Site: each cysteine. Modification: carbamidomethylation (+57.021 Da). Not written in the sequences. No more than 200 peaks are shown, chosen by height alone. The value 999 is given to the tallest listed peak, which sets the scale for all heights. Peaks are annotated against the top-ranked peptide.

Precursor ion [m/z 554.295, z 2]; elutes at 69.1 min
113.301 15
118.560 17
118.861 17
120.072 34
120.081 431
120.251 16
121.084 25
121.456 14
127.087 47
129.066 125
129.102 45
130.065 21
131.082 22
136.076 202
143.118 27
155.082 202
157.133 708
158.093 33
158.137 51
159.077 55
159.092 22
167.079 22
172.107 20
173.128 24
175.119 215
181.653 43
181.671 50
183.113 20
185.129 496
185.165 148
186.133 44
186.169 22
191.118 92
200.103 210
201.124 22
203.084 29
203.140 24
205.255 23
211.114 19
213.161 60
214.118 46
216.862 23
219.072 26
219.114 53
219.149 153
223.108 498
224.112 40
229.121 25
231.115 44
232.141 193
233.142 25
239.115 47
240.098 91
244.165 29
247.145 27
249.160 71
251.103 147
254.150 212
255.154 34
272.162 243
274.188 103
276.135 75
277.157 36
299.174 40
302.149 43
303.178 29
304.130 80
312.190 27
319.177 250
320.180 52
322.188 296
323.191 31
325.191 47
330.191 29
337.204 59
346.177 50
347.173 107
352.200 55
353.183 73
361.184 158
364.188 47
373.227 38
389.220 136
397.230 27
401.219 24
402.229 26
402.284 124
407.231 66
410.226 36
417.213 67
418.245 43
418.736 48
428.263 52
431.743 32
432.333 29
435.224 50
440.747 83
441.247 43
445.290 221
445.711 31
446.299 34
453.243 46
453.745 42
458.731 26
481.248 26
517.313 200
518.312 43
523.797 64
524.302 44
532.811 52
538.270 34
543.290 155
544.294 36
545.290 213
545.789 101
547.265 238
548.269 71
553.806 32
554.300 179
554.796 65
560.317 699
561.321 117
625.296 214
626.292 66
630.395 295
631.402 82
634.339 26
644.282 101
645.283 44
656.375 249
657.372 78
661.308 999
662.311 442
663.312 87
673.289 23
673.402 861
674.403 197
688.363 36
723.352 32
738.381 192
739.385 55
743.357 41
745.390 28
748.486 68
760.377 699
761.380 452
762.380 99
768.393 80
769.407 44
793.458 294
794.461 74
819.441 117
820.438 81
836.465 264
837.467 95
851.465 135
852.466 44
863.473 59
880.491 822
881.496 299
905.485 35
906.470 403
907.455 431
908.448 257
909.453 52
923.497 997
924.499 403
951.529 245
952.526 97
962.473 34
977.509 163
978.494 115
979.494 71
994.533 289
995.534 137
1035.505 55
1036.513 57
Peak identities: 175.119 y_1+, 322.188 y_2+, 625.296 y_5+, 738.381 y_6+, 851.465 y_7+, 158.093 y_1-NH3+, 361.184 y_6-NH3++, 239.115 b_2-H2O+, 240.098 b_2-NH3+, 352.200 b_3-H2O+, 353.183 b_3-NH3+, 768.393 b_7-H2O+, 545.290 p-H2O++, 120.081 imm F, 121.084 imm F isotope, 323.191 y_2+ isotope, 545.789 p-H2O++ isotope, 739.385 y_6+ isotope, 852.466 y_7+ isotope
Peptide candidates:
1. QQLLSTDFR - probable, 90%
Modifications: none; Molecular formula: C48H78N14O16; Calculated mass: 1106.5720 Da; Share of listed intensity explained: 11%; Bonds covered: 5 of 8; Protein: Uncharacterized HTH-type transcriptional regulator Rv0196 (Rv0196, P9WME1); Location: 86-94; Taxon: Mycobacterium tuberculosis

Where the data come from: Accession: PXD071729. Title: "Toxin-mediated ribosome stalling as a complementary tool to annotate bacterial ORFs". Species of origin: Mycobacterium tuberculosis H37Rv. The proteins underwent trypsin digestion. Instrument = Orbitrap Eclipse.